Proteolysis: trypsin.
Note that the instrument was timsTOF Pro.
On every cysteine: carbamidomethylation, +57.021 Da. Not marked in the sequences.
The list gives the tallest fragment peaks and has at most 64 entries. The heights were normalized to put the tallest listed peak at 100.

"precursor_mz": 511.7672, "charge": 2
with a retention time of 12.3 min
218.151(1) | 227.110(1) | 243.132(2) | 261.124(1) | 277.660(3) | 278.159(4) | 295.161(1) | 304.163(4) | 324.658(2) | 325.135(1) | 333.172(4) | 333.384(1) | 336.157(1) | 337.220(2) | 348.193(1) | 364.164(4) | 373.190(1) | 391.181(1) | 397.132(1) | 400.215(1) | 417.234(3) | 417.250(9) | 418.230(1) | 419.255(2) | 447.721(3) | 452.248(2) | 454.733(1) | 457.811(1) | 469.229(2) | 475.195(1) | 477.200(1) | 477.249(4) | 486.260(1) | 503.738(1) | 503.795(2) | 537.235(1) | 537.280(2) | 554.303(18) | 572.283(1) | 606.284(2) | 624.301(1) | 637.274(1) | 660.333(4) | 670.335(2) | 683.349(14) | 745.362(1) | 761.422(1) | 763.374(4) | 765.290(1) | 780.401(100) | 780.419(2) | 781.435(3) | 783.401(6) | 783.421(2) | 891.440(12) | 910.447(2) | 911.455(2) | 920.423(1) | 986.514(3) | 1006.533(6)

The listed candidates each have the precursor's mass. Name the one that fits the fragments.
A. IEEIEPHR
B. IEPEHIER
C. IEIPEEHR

Answer: B, IEPEHIER. Ion types: b and y; matched: 2 for A, 9 for B and 2 for C.

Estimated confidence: 0.99
Fragment assignments:
y2 304.163
y3 417.250
y4 554.303
y4++ 277.660
y5 683.349
y6 780.401
b2 243.132
b4 469.229
b5 606.284
y3-NH3 400.215
y4-NH3 537.280
y5-H2O++ 333.172
y6-NH3 763.374
y7-H2O 891.440
internal PEH 364.164
internal PEHI 477.249